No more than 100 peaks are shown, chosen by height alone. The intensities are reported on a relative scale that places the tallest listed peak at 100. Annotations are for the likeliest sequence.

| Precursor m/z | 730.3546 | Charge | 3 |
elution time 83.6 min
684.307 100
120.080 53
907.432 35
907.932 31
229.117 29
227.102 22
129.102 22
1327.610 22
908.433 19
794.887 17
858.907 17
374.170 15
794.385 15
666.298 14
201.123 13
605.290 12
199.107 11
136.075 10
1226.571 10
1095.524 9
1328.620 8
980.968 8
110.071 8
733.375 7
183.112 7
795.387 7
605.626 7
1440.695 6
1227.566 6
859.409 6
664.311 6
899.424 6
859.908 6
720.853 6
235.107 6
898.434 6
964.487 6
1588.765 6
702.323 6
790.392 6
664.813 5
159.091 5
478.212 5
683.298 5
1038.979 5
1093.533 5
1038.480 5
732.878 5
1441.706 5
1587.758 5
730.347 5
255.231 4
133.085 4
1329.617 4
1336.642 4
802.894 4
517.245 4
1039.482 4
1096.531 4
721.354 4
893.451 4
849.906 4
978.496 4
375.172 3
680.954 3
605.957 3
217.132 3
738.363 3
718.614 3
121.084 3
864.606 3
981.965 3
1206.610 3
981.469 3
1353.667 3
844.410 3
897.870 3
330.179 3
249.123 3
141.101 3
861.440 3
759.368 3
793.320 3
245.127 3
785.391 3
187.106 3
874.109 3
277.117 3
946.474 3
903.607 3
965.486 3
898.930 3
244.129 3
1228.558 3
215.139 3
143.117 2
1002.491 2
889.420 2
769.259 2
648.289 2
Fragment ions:
- y4, 478.21
- y7 +RKM, 893.45
- y8 +A, 964.49
- y9 +M, 1095.52
- y10 +M, 1226.57
- y11 +T, 1327.61
- y11++, 664.31
- y12 +L, 1440.70
- y12++, 720.85
- y13 +F, 1587.76
- y13++, 794.39
- y14++ +E, 858.91
- y15++ +P, 907.43
- y15+++, 605.29
- y16++ +F, 980.97
- y17++ +D, 1038.48
- b2 +ID, 229.12
- y8-H2O, 946.47
- y14-H2O++, 849.91
- y15-H2O++, 898.43
- a2, 201.12
- precursor+++, 730.35
- int FPE, 374.17
- imm(F), 120.08
- imm(F) M+1, 121.08
- int FPE M+1, 375.17
- y15+++ M+1, 605.63
- y15+++ M+2, 605.96
- y11++ M+1, 664.81
- y12++ M+1, 721.35
- y13++ M+1, 794.89
- y13++ M+2, 795.39
- y14++ M+1, 859.41
- y14++ M+2, 859.91
- y15-H2O++ M+1, 898.93
- y15++ M+1, 907.93
- y15++ M+2, 908.43
- y8 M+1, 965.49
- y16++ M+1, 981.47
- y16++ M+2, 981.97
- y17++ M+1, 1038.98
- y17++ M+2, 1039.48
- y9 M+1, 1096.53
- y10 M+1, 1227.57
- y11 M+1, 1328.62
- y11 M+2, 1329.62
- y12 M+1, 1441.71
- y13 M+1, 1588.77
Best hit: IDFPEFLTMMARKMKDTD (almost certain)
Chemical formula: C96H153N23O29S3
Monoisotopic mass: 2188.0367 Da
Error: +2.4 ppm
Protein match: Calmodulin-1 (CALM1, P0DP23)
Location: 64-81
Species: Homo sapiens

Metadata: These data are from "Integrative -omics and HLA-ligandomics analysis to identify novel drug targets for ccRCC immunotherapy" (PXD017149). Species: Homo sapiens. Conditions of this sample: material: tumor tissue; clinical group: clear cell renal cell carcinoma; extract: HLA class II peptides (Tü39 and L243 immunoprecipitation). There was no protease digestion in this experiment. Data were collected with HCD fragmentation on LTQ Orbitrap.